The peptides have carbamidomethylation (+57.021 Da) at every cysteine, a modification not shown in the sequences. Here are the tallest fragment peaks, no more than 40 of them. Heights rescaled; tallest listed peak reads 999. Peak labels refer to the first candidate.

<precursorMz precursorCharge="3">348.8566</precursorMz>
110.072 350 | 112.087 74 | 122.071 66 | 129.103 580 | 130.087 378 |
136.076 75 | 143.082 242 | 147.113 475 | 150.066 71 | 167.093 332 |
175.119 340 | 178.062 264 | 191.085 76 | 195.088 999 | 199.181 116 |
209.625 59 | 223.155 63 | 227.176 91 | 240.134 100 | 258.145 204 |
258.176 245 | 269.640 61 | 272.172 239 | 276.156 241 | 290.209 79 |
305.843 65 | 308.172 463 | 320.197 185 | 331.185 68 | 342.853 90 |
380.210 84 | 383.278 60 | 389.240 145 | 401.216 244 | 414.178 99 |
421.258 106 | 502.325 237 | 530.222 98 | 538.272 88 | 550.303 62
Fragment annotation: 175.119 y1 +R, 258.176 y4^2+ +ALR, 380.210 y6^2+ +ED, 305.843 y7^3+ +R, 530.222 b4, 342.853 precursor-H2O^3+, 112.087 imm. R-NH3
Top hit: EREDALRR, probability 90%
Chemical formula: C41H73N17O15
Calculated mass: 1043.5472 Da
Intensity explained: 13%
Measured neutral mass: 1043.548 Da
Order not shown by the fragments: E3-D4, A5-R7

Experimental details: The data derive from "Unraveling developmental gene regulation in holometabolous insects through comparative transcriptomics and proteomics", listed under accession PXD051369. Source species: Bombyx mori. Sample conditions: material: whole animal; time: pupa, day 3 post-pupation; stage: pupa. The proteins underwent trypsin digestion. Spectra were recorded on Orbitrap Exploris 480 using HCD fragmentation.